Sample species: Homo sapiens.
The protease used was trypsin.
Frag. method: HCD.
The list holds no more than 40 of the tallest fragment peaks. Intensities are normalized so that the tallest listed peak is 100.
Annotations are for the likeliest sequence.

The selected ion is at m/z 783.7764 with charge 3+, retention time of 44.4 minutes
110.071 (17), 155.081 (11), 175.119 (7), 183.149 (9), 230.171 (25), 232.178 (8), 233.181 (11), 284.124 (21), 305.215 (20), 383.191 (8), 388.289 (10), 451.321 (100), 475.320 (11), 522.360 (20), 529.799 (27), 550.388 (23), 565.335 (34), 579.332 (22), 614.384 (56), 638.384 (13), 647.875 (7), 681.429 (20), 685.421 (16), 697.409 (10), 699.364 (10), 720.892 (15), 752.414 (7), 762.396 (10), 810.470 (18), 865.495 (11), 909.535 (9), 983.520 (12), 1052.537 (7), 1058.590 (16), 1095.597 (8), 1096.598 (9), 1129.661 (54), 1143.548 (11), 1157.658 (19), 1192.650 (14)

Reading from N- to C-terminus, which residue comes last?
Lysine, written K.

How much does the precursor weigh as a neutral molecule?
Evaluating 3 × (m/z − 1.00728) gives 2348.307 Da.

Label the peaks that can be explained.
y1 451.32; y2 550.39; y3 681.43; y4 810.47; y5 909.54; y7 1095.60; y8 1192.65; b8 1058.59; b8^2 529.80; b9 1157.66; b9^2 579.33; b12^2 720.89; a9 1129.66; internal-PGE 284.12; internal-VPGE 383.19; cleaved tag 305.22; y7 isotope 1096.60

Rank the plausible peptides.
[TMTpro]-RTEGVGPGVPGEVEMVK[TMTpro]
ID confidence: confident, 99%

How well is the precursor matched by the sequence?
Compared with the calculated m/z (783.7746), the error amounts to +2.3 ppm.

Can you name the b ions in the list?
b8, b9 and b12.

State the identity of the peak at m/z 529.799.
The peak at m/z 529.799 is assigned to b8^2, which represents the first 8 residues (RTEGVGPG), charge 2+.